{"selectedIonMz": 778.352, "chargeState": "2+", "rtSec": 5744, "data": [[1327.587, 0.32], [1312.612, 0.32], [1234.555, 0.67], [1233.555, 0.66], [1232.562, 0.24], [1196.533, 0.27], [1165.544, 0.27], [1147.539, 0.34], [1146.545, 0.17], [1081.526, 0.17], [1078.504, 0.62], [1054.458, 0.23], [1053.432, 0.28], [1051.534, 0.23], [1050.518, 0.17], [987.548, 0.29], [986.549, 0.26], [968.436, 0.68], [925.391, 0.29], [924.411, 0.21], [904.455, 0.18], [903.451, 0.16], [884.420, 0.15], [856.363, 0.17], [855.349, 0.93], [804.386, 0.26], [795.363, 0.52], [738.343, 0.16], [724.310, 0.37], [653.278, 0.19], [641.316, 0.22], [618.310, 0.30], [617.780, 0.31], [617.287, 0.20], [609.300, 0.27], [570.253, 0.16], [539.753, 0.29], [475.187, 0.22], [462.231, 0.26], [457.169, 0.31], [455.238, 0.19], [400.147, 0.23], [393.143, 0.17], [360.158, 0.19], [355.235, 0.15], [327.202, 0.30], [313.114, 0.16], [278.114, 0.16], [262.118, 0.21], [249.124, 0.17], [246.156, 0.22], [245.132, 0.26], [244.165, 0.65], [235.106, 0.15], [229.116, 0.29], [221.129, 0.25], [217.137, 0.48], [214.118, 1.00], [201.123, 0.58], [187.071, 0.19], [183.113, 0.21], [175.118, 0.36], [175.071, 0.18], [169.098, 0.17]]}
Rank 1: EVMDLIMAC[Carbamidomethyl]C[Carbamidomethyl]VSK
Estimated confidence: 0.99
Other possibilities: none
Modifications: carbamidomethylation on C9 and carbamidomethylation on C10 | Formula: C63H110N16O21S4 | Calculated mass: 1554.6914 Da | Share of listed intensity explained: 24% | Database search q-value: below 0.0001 | Observed mass: 1554.689 Da | Residues whose order the peaks leave open: E1-V2, C9-K13
Annotated peaks: a2 at 201.123 | b2 at 229.116 | b3 at 360.158 | b4-H2O at 457.169 | b4 at 475.187 | b5-H2O at 570.253 | y5 at 653.278 | y6 at 724.310 | y7 at 855.349 | y8 at 968.436 | y9 at 1081.526 | y10 at 1196.533 | y11 at 1327.587

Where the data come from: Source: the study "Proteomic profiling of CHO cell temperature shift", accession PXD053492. The sample was sourced from Cricetulus griseus. Recorded for this sample: strain: CHO-K1 (monoclonal antibody producing); material: cells; medium: SFM-II; treatment: 37 °C (no shift). Digestion of the proteins employed trypsin. MS instrument: Orbitrap Eclipse | fragmentation: HCD.